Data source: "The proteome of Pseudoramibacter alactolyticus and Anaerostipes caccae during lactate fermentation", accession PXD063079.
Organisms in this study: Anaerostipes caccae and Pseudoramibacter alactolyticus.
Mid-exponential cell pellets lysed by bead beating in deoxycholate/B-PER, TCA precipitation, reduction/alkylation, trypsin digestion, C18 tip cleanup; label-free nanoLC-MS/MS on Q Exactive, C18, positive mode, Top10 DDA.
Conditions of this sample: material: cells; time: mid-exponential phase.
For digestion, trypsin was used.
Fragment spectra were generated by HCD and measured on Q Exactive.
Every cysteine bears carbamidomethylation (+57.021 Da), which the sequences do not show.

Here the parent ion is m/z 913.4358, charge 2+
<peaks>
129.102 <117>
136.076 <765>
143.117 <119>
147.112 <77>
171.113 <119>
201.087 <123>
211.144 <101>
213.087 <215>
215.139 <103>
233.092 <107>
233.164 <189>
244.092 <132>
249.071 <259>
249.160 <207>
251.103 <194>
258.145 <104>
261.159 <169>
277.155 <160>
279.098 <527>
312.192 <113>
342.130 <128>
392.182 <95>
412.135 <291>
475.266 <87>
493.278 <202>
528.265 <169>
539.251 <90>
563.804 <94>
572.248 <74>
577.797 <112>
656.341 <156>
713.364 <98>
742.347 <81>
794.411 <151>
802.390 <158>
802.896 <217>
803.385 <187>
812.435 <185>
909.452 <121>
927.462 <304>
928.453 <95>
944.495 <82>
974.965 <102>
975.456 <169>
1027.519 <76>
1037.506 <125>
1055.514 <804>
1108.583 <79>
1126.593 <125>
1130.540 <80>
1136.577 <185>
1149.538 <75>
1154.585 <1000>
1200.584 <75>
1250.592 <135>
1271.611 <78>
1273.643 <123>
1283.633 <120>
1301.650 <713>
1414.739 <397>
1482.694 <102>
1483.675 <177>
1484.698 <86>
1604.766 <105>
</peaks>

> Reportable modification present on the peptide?
The answer is no.

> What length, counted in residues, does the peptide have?
15 residues in total.

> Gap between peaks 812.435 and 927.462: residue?
Difference 115.027, in line with aspartate (D) (residue mass 115.027).

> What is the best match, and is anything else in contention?
ELLHYGVDQVFLYDD (almost certain, 99%)

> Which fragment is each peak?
{"1154.585": "b10", "1055.514": "b9", "136.076": "immonium Y", "1301.650": "b11", "279.098": "internal YD", "1414.739": "b12", "927.462": "b8", "412.135": "y3", "249.071": "y2", "249.160": "internal LY-CO", "493.278": "b4", "251.103": "internal YD-CO", "233.164": "internal FL-CO", "1136.577": "b10-H2O", "812.435": "b7", "528.265": "b9++", "261.159": "internal FL", "277.155": "internal LY", "656.341": "b5", "794.411": "b7-H2O", "244.092": "internal DQ", "1037.506": "b9-H2O", "1126.593": "a10", "909.452": "b8-H2O", "1283.633": "b11-H2O", "577.797": "b10++", "215.139": "a2", "713.364": "b6", "392.182": "internal LYD", "539.251": "internal FLYD", "475.266": "b4-H2O", "1027.519": "a9"}